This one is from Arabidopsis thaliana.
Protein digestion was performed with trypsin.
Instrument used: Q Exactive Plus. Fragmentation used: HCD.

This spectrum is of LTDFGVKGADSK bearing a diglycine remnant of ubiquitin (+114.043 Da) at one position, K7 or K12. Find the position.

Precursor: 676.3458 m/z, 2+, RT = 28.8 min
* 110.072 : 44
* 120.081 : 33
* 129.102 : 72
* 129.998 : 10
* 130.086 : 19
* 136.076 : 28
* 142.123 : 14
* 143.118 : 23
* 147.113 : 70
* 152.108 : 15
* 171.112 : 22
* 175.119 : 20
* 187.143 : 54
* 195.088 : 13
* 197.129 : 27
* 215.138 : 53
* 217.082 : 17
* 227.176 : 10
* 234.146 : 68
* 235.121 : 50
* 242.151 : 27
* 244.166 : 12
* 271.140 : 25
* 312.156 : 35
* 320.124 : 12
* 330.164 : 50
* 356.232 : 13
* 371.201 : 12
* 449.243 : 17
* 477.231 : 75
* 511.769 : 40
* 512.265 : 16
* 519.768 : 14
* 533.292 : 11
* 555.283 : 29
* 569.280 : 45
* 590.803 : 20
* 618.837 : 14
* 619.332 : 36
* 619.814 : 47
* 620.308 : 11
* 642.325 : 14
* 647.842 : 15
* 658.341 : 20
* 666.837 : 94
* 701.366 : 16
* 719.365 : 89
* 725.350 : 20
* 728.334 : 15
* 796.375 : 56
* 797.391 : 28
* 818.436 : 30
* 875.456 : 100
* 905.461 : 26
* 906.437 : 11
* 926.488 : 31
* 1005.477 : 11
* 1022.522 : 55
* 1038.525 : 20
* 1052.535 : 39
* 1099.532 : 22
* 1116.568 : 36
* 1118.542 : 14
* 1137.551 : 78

Supporting ion data: y1 at 147.113, y2 at 234.146 and b10 at 1118.542. Fit: K7, not K12. Site = K7; peptide = LTDFGVK(gg)GADSK.

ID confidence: firm
Assigned peaks: 120.081 Imm-F | 129.102 y1-H2O | 130.086 y1-NH3 | 147.113 y1 | 187.143 a2 | 197.129 b2-H2O | 215.138 b2 | 217.082 internal-TD | 234.146 y2 | 312.156 b3-H2O | 320.124 internal-DFG | 330.164 b3 | 371.201 internal-K(gg)GA | 477.231 b4 | 511.769 y9++ | 569.280 y10++ | 701.366 y6-H2O | 719.365 y6 | 818.436 y7 | 875.456 b7 | 1022.522 y9 | 1118.542 b10 | 1137.551 y10